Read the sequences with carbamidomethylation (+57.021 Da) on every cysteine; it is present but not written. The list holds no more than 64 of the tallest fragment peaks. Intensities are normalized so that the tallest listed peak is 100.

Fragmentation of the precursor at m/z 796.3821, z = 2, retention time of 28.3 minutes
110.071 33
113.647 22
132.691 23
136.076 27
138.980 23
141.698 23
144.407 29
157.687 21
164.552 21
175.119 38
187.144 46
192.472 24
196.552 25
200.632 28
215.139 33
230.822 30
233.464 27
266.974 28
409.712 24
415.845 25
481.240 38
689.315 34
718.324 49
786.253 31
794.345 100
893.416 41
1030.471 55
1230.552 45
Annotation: 110.071: imm H, 175.119: y1, 187.144: a2, 215.139: b2, 689.315: y11 2+, 794.345: y6, 893.416: y7, 1030.471: y8, 1230.552: y10
Proposed sequence: TIFAEHVSDECKR, probability 99%
Elemental formula: C67H106N20O23S; Precursor mass error: +2.3 ppm; Matched intensity: 45%; Source protein: Large ribosomal subunit protein uL3 (RPL3, A0A671X145); Taxon: Sparus aurata; Neutral mass: 1590.750 Da; Order not fixed by the main ion series: T1-I2, A4-E5, S8-K12

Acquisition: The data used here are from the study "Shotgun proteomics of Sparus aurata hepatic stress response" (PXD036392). Organism(s): Sparus aurata. Experimental condition: material: liver; trial: net handling; time: 45 days. Protease for the digest: trypsin. The mass spectrometer was Q Exactive.